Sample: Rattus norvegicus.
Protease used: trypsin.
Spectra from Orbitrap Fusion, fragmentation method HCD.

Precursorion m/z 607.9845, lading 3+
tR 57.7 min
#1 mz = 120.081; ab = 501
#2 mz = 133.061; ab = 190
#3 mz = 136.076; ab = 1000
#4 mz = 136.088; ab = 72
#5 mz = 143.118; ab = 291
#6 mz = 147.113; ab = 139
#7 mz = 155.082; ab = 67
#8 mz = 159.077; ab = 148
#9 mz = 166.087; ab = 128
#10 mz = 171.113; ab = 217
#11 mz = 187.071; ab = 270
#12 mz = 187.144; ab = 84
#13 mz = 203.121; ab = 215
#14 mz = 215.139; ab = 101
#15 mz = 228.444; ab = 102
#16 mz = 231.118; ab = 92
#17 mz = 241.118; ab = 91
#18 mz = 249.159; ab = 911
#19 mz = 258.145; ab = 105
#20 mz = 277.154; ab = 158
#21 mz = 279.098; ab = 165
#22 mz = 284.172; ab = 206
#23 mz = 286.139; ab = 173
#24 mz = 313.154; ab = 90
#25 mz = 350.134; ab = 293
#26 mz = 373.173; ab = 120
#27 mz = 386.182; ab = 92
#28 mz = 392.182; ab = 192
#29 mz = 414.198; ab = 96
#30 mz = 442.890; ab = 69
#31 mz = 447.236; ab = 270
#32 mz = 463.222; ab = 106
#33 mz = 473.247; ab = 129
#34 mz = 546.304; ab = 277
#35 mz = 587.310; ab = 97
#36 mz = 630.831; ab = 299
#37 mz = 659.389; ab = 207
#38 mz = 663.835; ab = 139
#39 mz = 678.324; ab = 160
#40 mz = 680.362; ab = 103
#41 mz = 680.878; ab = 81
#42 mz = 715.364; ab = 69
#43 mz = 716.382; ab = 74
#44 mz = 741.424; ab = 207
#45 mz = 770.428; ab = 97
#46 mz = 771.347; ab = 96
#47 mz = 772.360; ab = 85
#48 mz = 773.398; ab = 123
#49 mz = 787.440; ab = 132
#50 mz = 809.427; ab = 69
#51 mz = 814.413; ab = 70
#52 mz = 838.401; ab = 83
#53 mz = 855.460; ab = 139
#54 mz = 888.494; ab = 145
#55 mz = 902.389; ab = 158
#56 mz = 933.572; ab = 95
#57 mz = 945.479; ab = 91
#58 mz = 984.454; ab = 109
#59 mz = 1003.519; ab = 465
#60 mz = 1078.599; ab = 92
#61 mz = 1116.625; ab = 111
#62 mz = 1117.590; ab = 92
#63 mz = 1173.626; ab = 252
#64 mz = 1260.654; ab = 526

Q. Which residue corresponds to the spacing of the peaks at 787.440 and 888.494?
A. Spacing 101.054 -> threonine (T), residue mass 101.048.

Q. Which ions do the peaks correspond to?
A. y1 at 147.113; y2 at 284.172; y3 at 447.236; y4 at 546.304; y5 at 659.389; y6 at 787.440; y7 at 888.494; y8 at 1003.519; y10 at 1173.626; y10(2+) at 587.310; y11 at 1260.654; y11(2+) at 630.831; y12(2+) at 680.362; y14(2+) at 773.398; b2 at 277.154; b3 at 392.182; b4 at 463.222; y6-NH3 at 770.428; a2 at 249.159; internal-AV-CO at 143.118; internal-DA-CO at 159.077; internal-AV at 171.113; internal-DA at 187.071; internal-AVS at 258.145; internal-YD at 279.098; internal-DAV at 286.139; internal-YDA at 350.134; internal-DAVS at 373.173; imm Y at 136.076

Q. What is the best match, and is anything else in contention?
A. IYDAVSGIDTQIVYHK
P(correct): 0.99